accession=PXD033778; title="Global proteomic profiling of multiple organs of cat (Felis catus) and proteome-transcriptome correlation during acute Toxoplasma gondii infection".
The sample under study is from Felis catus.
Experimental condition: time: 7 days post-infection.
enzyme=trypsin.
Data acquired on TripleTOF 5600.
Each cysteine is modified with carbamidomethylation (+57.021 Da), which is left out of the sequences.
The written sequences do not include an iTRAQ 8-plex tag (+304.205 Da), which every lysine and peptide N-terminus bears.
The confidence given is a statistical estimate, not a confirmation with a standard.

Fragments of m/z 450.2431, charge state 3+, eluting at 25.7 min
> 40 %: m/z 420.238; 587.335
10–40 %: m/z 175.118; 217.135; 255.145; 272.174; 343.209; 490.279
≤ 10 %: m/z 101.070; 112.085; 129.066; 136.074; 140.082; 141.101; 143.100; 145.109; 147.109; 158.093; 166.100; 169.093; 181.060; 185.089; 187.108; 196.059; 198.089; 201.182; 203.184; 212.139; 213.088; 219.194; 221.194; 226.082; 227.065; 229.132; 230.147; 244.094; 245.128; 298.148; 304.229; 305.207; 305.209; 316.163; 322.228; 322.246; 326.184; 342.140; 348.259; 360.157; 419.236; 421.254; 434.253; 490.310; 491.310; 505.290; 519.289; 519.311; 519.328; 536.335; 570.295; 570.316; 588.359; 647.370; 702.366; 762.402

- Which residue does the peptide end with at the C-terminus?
  That is arginine (R).

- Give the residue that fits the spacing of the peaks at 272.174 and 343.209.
  The observed gap, 71.035, agrees with the residue mass of alanine (A), 71.037.

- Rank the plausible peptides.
  DVQDPFAPR [0.99]

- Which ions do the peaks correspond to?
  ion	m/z
b1	420.24
y5	587.34
y2-NH3	255.15
y4	490.28
internal-PF-CO	217.14
y3	343.21
y1	175.12
y2	272.17
internal-PF	245.13
y3-NH3	326.18
b2	519.31
y1-NH3	158.09
a2	491.31
b4	762.40
b3	647.37
internal-QD	244.09
internal-DPF	360.16
y6	702.37
immonium Q	101.07
y5-NH3	570.30
internal-DP	213.09

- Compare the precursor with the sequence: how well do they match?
  Taking 450.2436 as the calculated m/z, the error equals -1.1 ppm.

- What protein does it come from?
  Transcription elongation factor A like 5 (TCEAL5, A0ABI7XBD2), residues 260 to 268 (not unique: other genes encoding it, 1).

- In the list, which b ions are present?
  b1, b2, b3 and b4.

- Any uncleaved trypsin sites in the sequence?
  None present.